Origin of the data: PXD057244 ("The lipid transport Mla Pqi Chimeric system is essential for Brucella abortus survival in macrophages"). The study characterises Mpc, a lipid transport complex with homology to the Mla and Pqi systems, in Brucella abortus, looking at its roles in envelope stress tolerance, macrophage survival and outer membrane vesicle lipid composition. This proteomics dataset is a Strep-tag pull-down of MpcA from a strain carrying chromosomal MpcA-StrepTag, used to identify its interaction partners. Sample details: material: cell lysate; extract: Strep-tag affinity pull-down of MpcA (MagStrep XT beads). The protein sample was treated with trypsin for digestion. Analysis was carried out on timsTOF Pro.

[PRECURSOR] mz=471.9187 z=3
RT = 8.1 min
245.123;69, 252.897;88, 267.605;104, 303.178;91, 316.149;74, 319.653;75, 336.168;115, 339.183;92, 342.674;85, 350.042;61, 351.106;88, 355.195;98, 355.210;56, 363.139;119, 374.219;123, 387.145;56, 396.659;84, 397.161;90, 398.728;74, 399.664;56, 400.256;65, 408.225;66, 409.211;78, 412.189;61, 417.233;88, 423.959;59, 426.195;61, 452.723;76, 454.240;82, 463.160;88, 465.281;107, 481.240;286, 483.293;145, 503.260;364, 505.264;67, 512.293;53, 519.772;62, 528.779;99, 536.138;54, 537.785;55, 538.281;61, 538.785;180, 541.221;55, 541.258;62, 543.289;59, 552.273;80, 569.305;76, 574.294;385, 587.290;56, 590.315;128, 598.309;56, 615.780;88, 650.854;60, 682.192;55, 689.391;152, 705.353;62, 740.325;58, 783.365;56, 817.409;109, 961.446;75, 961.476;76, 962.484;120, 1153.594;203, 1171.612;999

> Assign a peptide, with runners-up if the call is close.
NKPLGSKDAEAAGR
Probability: 99%

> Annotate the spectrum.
[(303.18, "y(3)"), (374.22, "y(4)"), (409.21, "y(8)²⁺"), (452.72, "y(9)²⁺"), (481.24, "y(10)²⁺"), (483.29, "internal-PLGSK"), (503.26, "y(5)"), (528.78, "y(11)-H2O²⁺"), (537.79, "y(11)²⁺"), (574.29, "y(6)"), (817.41, "y(8)"), (961.48, "y(10)"), (1153.59, "y(12)-H2O"), (1171.61, "y(12)")]